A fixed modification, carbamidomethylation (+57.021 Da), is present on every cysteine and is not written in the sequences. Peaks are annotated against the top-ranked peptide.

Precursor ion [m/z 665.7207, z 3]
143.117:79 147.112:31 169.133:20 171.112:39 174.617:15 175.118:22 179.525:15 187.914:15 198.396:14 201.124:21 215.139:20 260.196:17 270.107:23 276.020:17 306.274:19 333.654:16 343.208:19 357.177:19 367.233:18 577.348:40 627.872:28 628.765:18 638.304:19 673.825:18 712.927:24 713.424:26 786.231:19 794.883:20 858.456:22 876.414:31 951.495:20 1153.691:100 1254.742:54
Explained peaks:
m/z 147.112: y1 +K
m/z 260.196: y2 +L
m/z 1153.691: y10
m/z 577.348: y10++
m/z 1254.742: y11 +T
m/z 627.872: y11++
m/z 712.927: y13++ +GI
m/z 171.112: b2 +AV
m/z 143.117: a2
m/z 215.139: int IT
m/z 713.424: y13++ 13C
Putative peptide: AVGTELGITPVIIRGEELK - strong
Calculated monoisotopic mass: 1994.1412 Da | Mass error: -0.5 ppm | Backbone bonds with an ion: 6 of 18 | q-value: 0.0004 | Protein's organism: Sparus aurata | Precursor neutral mass: 1994.140 Da | Order taken from the database: A1-V2, G3-L6, G7-I8, P10-E17

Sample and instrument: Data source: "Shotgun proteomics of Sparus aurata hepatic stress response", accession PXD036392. The sample was prepared from Sparus aurata. Digestion protease: trypsin. Tandem mass spectra were obtained on Q Exactive.